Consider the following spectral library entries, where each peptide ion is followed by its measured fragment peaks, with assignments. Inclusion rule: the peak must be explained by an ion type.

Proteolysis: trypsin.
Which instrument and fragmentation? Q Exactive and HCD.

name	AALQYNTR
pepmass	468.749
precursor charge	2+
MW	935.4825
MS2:
(136.076; 6) <immonium Y>
(143.082; 23) <b2+>
(157.134; 15) <AL-CO internal>
(158.092; 4) <y1-NH3+>
(175.119; 17) <y1+>
(185.129; 5) <AL internal>
(188.104; 1) <NT-CO internal>
(216.098; 2) <NT internal>
(242.150; 18) <LQ internal>
(256.166; 8) <b3+>
(259.140; 7) <y2-NH3+>
(264.134; 3) <QY-CO internal>
(276.168; 8) <y2+>
(278.114; 3) <YN internal>
(292.129; 2) <QY internal>
(313.186; 1) <ALQ internal>
(332.164; 10) <y5-H2O++>
(372.197; 1) <y3-H2O+>
(373.183; 9) <y3-NH3+>
(379.162; 1) <YNT internal>
(389.194; 1) <y6-NH3++>
(390.210; 20) <y3+>
(535.264; 1) <y4-H2O+>
(536.247; 7) <y4-NH3+>
(553.274; 100) <y4+>
(663.323; 9) <y5-H2O+>
(664.307; 36) <y5-NH3+>
(681.332; 76) <y5+>
(777.392; 2) <y6-NH3+>
(794.417; 36) <y6+>
(865.453; 6) <y7+>
Assignment confidence: 99%

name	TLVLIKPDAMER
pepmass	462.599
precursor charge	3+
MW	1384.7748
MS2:
(175.119; 16) <y1+>
(185.165; 16) <LV-CO internal>
(187.144; 100) <a2+>
(199.181; 16) <LI-CO internal>
(213.087; 2) <PD internal>
(213.160; 14) <LV internal>
(215.139; 17) <b2+>
(227.176; 6) <LI internal>
(242.186; 5) <IK internal>
(284.124; 2) <PDA internal>
(359.663; 2) <y6++>
(423.712; 5) <y7++>
(506.240; 15) <y4+>
(586.331; 2) <y10++>
(621.263; 3) <y5+>
(701.294; 2) <y6-NH3+>
(718.320; 41) <y6+>
(846.414; 8) <y7+>
(959.502; 6) <y8+>
Assignment confidence: 99%